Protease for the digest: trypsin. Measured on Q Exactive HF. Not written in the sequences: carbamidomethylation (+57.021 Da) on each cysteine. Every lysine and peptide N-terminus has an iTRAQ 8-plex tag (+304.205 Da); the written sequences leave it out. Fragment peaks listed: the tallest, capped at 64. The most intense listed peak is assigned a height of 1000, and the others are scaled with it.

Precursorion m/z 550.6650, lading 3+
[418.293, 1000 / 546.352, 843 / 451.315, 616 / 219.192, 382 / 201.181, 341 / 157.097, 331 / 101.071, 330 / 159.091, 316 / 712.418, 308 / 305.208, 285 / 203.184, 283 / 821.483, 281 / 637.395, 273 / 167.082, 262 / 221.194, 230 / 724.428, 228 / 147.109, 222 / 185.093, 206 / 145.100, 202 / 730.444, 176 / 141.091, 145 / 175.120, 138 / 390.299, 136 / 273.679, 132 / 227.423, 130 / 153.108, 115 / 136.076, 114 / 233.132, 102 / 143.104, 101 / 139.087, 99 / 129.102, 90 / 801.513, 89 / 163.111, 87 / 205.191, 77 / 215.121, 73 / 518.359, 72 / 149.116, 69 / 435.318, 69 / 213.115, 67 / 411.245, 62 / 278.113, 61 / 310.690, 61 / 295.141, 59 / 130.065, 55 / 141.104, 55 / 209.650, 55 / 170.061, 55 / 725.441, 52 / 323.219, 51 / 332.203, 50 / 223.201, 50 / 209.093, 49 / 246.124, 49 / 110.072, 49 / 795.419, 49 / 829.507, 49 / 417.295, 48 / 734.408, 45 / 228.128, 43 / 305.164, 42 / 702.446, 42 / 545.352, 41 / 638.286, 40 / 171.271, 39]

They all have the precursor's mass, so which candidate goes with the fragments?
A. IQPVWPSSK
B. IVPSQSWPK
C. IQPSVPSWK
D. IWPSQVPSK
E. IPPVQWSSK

Option C.

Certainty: almost certain, 99%
Labelled peaks:
| m/z | ion |
|---|---|
| 101.071 | immonium Q |
| 157.097 | internal PS-CO |
| 159.091 | immonium W |
| 167.082 | internal PS-H2O |
| 185.093 | internal PS |
| 310.690 | y2-NH3++ |
| 390.299 | a1 |
| 411.245 | y4++ |
| 418.293 | b1 |
| 451.315 | y1 |
| 518.359 | a2 |
| 546.352 | b2 |
| 637.395 | y2 |
| 702.446 | a4 |
| 712.418 | b4-H2O |
| 724.428 | y3 |
| 730.444 | b4 |
| 801.513 | a5 |
| 821.483 | y4 |
| 829.507 | b5 |